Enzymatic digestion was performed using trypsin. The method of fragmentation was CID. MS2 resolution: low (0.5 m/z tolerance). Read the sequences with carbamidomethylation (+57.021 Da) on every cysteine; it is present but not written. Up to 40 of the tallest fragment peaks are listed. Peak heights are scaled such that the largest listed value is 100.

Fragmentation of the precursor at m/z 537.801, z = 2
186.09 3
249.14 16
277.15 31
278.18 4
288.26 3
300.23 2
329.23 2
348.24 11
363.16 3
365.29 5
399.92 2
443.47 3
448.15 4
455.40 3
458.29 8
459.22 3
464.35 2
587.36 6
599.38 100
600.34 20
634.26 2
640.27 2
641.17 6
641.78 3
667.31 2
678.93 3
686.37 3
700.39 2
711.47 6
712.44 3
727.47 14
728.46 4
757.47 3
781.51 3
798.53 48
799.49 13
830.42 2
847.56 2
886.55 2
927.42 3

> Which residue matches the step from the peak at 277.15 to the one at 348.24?
Gap of 71.09 observed, consistent with residue mass 71.04 for alanine (A).

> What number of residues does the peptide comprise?
The peptide has 9 residues.

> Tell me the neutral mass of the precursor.
The calculation (m/z − 1.00728) × 2 returns 1073.587 Da.

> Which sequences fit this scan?
#1 FEAQPTLLR 99%

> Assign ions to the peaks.
a2 at 249.14, b2 at 277.15, y2 at 288.26, y5 2+ at 300.23, b3 at 348.24, y7 2+ at 399.92, b4-H2O at 458.29, y8 2+ at 464.35, y5 at 599.38, y5 13C at 600.34, y6 at 727.47, y6 13C at 728.46, y7-NH3 at 781.51, y7 at 798.53, y7 13C at 799.49

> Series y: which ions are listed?
y2, y5, y6, y7 and y8.

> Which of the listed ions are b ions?
b2 and b3.

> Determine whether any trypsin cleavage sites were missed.
There are none.